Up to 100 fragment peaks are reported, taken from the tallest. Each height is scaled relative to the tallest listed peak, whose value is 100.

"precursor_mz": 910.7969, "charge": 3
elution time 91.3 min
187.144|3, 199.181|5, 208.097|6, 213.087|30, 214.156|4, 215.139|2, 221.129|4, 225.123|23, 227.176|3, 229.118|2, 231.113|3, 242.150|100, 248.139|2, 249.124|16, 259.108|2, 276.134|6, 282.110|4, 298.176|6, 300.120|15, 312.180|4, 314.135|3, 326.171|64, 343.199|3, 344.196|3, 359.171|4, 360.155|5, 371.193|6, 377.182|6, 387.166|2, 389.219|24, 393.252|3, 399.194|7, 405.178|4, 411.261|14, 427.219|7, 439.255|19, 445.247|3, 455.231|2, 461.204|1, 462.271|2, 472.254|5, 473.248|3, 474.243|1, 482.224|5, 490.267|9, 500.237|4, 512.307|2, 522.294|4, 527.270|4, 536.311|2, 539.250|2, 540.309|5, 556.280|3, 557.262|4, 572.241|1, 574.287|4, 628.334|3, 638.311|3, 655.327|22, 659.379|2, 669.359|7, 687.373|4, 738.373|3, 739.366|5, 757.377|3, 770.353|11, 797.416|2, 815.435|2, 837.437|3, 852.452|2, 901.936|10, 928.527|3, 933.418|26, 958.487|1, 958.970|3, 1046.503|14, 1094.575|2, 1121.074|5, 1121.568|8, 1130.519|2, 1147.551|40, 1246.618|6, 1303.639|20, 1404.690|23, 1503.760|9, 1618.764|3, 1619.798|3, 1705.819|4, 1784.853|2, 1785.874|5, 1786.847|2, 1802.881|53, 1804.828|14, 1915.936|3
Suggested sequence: IQFTPDLLPSDVTGVTIYDQQSHR
Confidence: almost certain, 99%
Lower-ranked matches: nothing close
Molecular formula: C121H188N32O40 | Monoisotopic mass: 2729.3661 Da | Share of listed intensity explained: 81% | Cleavages seen: 17 of 23
Peaks accounted for: 187.144 TI-CO internal; 199.181 LL-CO internal; 213.087 PD internal; 214.156 a(2); 215.139 TI internal; 221.129 FT-CO internal; 225.123 b(2)-NH3; 227.176 LL internal; 229.118 DL internal; 231.113 FT-H2O internal; 242.150 b(2); 248.139 QF-CO internal; 249.124 FT internal; 276.134 QF internal; 282.110 PSD-H2O internal; 298.176 LPS internal; 300.120 PSD internal; 312.180 y(2); 314.135 TPD internal; 326.171 PDL internal; 359.171 QFT-H2O internal; 377.182 QFT internal; 389.219 b(3); 411.261 LLPS internal; 427.219 TPDL internal; 439.255 PDLL internal; 461.204 FTPD internal; 462.271 a(4); 472.254 b(4)-H2O; 490.267 b(4); 500.237 PSDVT internal; 527.270 y(4); 536.311 PDLLP internal; 655.327 y(5); 770.353 y(6); 797.416 b(7)-H2O; 815.435 b(7); 901.936 y(16)++; 933.418 y(7); 958.487 y(17)++; 1046.503 y(8); 1121.074 y(20)++; 1121.568 y(20)++ M+1; 1130.519 y(9)-NH3; 1147.551 y(9); 1246.618 y(10); 1303.639 y(11); 1404.690 y(12); 1503.760 y(13); 1705.819 y(15); 1784.853 y(16)-H2O; 1802.881 y(16); 1915.936 y(17)

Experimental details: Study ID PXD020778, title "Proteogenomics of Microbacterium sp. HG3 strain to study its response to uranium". Sample organism: Microbacterium sp. The sample: strain: HG3. Proteolytic enzyme: trypsin. Analysis was carried out on Q Exactive HF.